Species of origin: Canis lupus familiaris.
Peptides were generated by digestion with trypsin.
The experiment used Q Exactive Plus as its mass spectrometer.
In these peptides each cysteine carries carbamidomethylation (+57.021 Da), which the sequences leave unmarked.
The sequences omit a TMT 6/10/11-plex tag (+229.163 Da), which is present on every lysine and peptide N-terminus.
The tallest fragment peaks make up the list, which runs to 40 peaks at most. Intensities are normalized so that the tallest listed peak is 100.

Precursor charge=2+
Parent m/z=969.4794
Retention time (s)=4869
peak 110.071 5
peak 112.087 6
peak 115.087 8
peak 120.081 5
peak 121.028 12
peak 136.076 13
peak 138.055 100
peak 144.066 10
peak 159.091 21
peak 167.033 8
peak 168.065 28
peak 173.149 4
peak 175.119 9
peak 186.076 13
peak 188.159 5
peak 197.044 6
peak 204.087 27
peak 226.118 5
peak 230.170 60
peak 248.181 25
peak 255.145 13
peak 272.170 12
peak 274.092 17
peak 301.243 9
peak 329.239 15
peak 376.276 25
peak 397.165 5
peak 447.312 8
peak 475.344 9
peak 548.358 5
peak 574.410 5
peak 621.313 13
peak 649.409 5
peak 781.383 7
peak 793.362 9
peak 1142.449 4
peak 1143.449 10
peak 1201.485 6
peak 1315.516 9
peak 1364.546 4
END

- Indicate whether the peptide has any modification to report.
  Negative.

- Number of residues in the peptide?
  Residues: 11.

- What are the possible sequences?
  VYCEMCEYVVK
Estimated probability: 99%

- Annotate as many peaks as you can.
  230.170 = intact tag, 376.276 = y(1), 329.239 = b(1), 136.076 = imm. Y, 475.344 = y(2), 301.243 = a(1), 781.383 = b(4), 1201.485 = b(7), 574.410 = y(3), 1364.546 = b(8)

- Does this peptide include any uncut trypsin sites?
  The peptide contains none.